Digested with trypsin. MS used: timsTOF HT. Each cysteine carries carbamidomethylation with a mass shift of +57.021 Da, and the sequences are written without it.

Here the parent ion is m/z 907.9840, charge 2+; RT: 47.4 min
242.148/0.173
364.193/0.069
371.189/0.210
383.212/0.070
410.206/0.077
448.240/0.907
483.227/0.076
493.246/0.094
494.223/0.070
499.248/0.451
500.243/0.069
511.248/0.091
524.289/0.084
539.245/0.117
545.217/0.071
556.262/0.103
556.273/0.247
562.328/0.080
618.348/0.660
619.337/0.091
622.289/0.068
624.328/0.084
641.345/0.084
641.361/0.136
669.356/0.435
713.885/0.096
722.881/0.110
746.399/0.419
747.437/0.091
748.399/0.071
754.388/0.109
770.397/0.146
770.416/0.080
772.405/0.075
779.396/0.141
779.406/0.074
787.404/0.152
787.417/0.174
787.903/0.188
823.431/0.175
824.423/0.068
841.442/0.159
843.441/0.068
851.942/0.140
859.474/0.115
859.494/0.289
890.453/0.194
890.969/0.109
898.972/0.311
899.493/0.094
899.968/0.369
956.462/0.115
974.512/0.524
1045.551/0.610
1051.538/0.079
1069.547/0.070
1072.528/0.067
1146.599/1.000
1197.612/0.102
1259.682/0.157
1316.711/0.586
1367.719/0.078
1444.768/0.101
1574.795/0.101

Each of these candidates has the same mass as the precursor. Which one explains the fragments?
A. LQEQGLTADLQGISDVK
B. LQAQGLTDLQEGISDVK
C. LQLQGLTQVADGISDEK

A
For the b and y ions, the match counts are 23 for A, 6 for B and 2 for C.

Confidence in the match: 0.99
Fragment annotation: 242.148: b2, 371.189: b3, 448.240: y4, 499.248: b4, 539.245: b5-NH3, 556.273: b5, 618.348: y6, 641.361: a6, 669.356: b6, 713.885: y14-H2O 2+, 722.881: y14 2+, 746.399: y7, 770.397: b7, 787.404: y15 2+, 787.903: y15 2+ iso1, 823.431: b8-H2O, 824.423: b8-NH3, 841.442: b8, 859.494: y8, 898.972: precursor-H2O 2+, 956.462: b9, 974.512: y9, 1045.551: y10, 1051.538: b10-H2O, 1069.547: b10, 1146.599: y11, 1197.612: b11, 1259.682: y12, 1316.711: y13, 1367.719: b13, 1444.768: y14